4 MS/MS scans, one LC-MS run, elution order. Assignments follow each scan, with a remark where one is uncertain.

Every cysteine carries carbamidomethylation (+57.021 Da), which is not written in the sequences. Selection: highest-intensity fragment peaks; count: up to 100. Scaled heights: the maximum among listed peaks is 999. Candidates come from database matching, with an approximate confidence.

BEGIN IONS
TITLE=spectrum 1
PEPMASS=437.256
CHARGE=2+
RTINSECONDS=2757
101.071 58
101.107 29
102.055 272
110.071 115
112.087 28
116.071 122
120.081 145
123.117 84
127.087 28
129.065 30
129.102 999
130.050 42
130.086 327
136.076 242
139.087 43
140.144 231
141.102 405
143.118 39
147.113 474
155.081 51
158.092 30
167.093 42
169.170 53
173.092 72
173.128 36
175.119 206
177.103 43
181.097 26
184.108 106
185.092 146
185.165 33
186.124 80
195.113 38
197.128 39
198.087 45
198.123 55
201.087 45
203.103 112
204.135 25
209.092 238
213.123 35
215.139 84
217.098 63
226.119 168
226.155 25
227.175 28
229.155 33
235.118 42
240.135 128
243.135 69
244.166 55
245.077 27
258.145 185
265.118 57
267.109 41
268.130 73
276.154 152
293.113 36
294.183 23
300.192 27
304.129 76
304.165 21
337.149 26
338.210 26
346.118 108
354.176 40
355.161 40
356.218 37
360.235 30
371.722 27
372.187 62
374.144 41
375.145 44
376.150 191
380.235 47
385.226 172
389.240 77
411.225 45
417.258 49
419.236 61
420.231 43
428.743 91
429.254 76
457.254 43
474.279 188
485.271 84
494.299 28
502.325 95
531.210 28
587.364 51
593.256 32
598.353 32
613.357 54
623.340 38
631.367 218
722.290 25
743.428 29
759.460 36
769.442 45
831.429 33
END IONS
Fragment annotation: {"147.113": "y1", "276.154": "y2", "389.240": "y3", "502.325": "y4", "372.187": "b3", "485.271": "b4", "243.135": "b4^2", "598.353": "b5", "129.102": "y1-H2O", "130.086": "y1-NH3", "258.145": "y2-H2O", "240.135": "b2-NH3", "354.176": "b3-H2O", "355.161": "b3-NH3", "101.107": "a1", "428.743": "p-NH3^2", "356.218": "LLE internal", "101.071": "imm. Q", "102.055": "imm. E"}
Ranking:
1. KQDLLEK (65%)
2. something unlisted (35%)

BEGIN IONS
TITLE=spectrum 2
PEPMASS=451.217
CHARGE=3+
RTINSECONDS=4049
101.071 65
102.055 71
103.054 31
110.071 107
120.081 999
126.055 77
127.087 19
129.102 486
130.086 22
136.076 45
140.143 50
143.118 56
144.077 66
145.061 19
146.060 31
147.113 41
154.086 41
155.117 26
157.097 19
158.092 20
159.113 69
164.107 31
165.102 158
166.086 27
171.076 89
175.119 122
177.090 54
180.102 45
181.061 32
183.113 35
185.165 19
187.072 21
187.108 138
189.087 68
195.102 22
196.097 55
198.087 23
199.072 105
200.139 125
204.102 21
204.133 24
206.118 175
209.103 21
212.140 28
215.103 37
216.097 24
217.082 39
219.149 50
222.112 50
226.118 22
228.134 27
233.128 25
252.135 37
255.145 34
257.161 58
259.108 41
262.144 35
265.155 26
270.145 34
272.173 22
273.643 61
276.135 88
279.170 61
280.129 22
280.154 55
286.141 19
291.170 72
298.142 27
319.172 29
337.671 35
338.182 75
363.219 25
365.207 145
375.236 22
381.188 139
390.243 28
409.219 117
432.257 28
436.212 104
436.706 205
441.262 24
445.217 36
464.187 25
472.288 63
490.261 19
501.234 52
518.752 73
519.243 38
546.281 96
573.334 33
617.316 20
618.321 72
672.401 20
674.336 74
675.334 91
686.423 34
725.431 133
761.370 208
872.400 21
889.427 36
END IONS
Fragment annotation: {"175.119": "y1", "338.182": "y2", "409.219": "y3", "546.281": "y4", "273.643": "y4^2", "617.316": "y5", "674.336": "y6", "337.671": "y6^2", "761.370": "y7", "381.188": "y7^2", "889.427": "y8", "445.217": "y8^2", "518.752": "y9^2", "217.082": "b2", "158.092": "y1-NH3", "872.400": "y8-NH3", "436.212": "y8-H2O^2", "436.706": "y8-NH3^2", "199.072": "b2-H2O", "298.142": "b3-H2O", "102.055": "a1", "189.087": "a2", "145.061": "SG internal", "159.113": "SV-CO internal", "187.108": "SV internal", "198.087": "QS-H2O internal", "209.103": "AH internal", "216.097": "QS internal", "276.135": "FQ internal", "101.071": "imm. Q", "110.071": "imm. H", "120.081": "imm. F", "136.076": "imm. Y"}
Ranking:
1. ESVFQSGAHAYR (99%)
Bonds covered: 10 of 11
Protein match: Sialidase-2 (NEU2, Q9Y3R4)
Protein's organism: Homo sapiens

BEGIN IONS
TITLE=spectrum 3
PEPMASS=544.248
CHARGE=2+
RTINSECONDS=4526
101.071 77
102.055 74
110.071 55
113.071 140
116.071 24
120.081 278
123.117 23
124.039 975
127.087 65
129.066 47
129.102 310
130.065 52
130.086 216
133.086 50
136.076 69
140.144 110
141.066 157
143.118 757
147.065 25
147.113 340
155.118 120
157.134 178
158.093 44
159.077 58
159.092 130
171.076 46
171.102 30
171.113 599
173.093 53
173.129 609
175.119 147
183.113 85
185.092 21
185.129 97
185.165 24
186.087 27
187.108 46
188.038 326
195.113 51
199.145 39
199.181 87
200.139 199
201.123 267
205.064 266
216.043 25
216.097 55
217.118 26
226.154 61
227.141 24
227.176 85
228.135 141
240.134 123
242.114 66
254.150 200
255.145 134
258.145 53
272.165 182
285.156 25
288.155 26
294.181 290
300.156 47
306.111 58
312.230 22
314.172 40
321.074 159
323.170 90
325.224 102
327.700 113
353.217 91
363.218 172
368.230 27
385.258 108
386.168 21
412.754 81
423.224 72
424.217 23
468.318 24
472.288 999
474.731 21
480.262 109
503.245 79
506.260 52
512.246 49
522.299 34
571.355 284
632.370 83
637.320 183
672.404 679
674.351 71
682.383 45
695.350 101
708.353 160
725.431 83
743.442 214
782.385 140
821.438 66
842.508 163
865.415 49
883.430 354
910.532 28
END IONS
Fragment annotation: {"147.113": "y1", "294.181": "y2", "480.262": "y3", "695.350": "y5", "782.385": "y6", "883.430": "y7", "205.064": "b2", "306.111": "b3", "129.102": "y1-H2O", "130.086": "y1-NH3", "865.415": "y7-H2O", "141.066": "b2-CH4SO", "242.114": "b3-CH4SO", "512.246": "p-CH4SO^2", "101.071": "imm. Q", "120.081": "imm. F", "159.092": "imm. W"}
Ranking:
1. GM(+15.99)TSSQWFK (85%)
2. something unlisted (15%)
Bonds covered: 6 of 8
Protein match: Ribonuclease 7 (RNASE7, Q9H1E1)
Protein's organism: Homo sapiens

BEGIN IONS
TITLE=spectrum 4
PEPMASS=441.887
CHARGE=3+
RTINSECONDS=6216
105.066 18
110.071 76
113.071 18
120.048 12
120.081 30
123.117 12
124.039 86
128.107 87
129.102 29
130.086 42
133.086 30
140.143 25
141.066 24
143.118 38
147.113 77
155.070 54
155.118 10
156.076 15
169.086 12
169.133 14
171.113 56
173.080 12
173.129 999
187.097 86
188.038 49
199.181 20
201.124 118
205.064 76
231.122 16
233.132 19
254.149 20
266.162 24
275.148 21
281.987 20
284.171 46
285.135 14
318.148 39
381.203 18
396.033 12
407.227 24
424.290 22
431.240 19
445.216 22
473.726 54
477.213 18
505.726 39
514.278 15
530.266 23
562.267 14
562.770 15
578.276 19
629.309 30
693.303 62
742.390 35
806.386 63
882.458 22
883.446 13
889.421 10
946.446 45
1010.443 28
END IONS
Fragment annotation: {"147.113": "y1", "284.171": "y2", "431.240": "y3", "578.276": "y4", "693.303": "y5", "806.386": "y6", "477.213": "y7^2", "1010.443": "y8", "505.726": "y8^2", "562.267": "y9^2", "201.124": "b2", "129.102": "y1-H2O", "130.086": "y1-NH3", "266.162": "y2-H2O", "514.278": "y4-CH4SO", "629.309": "y5-CH4SO", "742.390": "y6-CH4SO", "889.421": "y7-CH4SO", "445.216": "y7-CH4SO^2", "946.446": "y8-CH4SO", "473.726": "y8-CH4SO^2", "530.266": "y9-CH4SO^2", "173.129": "a2", "143.118": "IG-CO internal", "171.113": "IG internal", "205.064": "GM(+15.99) internal", "285.135": "FH internal", "318.148": "IGM(+15.99) internal", "110.071": "imm. H", "120.081": "imm. F", "562.770": "y9^2+i"}
Ranking:
1. SIIGM(+15.99)IDM(+15.99)FHK (99%)
Bonds covered: 9 of 10

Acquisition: The origin of the sample is Homo sapiens. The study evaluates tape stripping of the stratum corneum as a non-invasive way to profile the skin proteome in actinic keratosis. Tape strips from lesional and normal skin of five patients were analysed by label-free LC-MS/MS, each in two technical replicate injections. Recorded for this sample: material: skin stratum corneum (tape strip); clinical group: actinic keratosis lesion. Proteins were cut into peptides with trypsin. For these measurements the instrument was Q Exactive and fragmentation was done by HCD.